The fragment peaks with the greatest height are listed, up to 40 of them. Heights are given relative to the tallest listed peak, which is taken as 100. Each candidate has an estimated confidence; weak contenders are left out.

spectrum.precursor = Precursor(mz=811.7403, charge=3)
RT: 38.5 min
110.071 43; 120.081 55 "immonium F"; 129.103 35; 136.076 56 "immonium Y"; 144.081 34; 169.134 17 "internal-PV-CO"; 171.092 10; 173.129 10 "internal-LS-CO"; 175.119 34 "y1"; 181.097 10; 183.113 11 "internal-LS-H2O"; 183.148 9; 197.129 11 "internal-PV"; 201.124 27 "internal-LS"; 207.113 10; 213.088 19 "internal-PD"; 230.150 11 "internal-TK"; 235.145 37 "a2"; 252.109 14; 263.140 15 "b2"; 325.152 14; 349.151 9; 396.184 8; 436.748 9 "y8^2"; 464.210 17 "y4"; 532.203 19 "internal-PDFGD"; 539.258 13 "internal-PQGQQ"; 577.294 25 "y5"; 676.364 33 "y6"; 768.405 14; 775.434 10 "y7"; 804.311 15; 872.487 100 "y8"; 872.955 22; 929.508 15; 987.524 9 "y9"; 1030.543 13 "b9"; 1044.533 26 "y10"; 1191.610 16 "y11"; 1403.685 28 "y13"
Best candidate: VYTKPQGQQPDFGDPVVLSSDR, probability 0.99
Formula: C107H165N29O36
Order not shown by the fragments: V1-Y2, T3-Q9, P10-D11, S19-D21

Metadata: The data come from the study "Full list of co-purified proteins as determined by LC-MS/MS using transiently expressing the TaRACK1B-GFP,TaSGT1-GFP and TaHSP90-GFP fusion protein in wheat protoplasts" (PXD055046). Taxonomy: Triticum aestivum. The sample: material: protoplasts; genotype: transient expression of TaSGT1-GFP; treatment: bait TaSGT1-GFP; time: 16 h after transfection; extract: immunoprecipitation eluate. The protein sample was treated with trypsin for digestion. The fragments were produced by HCD.